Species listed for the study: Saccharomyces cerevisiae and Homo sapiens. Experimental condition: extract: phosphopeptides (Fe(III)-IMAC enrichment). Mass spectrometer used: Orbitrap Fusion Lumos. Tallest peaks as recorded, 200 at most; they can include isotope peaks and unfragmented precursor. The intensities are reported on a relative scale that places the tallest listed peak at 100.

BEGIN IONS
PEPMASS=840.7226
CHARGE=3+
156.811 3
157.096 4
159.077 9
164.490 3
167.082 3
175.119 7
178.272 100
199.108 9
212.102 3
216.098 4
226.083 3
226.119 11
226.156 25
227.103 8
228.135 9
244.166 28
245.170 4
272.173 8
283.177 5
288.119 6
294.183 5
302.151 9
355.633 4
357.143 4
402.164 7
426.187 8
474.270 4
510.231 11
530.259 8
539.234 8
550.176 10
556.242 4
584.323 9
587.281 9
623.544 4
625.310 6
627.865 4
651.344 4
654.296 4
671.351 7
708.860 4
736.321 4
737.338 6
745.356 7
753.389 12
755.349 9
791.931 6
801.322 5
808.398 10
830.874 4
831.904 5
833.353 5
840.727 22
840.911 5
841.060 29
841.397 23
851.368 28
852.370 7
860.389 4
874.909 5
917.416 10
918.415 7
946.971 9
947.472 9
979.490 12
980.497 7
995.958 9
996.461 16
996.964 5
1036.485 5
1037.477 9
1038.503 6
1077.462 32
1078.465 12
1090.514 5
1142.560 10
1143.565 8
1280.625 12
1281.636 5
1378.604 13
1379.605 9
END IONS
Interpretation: TGENKGWSGPKPGFPEPTNNT(+79.97)PK - medium, 80% / TGENKGWSGPKPGFPEPT(+79.97)NNTPK - very low, 20%
Measured neutral mass: 2519.146 Da
Fragment assignments for the first candidate: 244.166 y2 | 851.368 y7 | 426.187 y7++ | 1077.462 y9 | 1378.604 y12 | 995.958 y18++ | 159.077 b2 | 288.119 b3 | 402.164 b4 | 530.259 b5 | 587.281 b6 | 860.389 b8 | 917.416 b9 | 1142.560 b11 | 226.156 y2-H2O | 753.389 y7-H3PO4 | 833.353 y7-H2O | 979.490 y9-H3PO4 | 1280.625 y12-H3PO4 | 946.971 y18-H3PO4++ | 755.349 b7-H2O | 996.461 b10-H2O | 840.727 parent+++ | 199.108 int PT | 216.098 int TN | 227.103 int PE | 283.177 int GPK | 302.151 int PGF | 245.170 y2 13C | 841.060 parent+++ 13C | 841.397 parent+++ 13C2 | 852.370 y7 13C | 918.415 b9 13C | 947.472 y18-H3PO4++ 13C | 980.497 y9-H3PO4 13C | 1078.465 y9 13C | 1143.565 b11 13C | 1281.636 y12-H3PO4 13C | 1379.605 y12 13C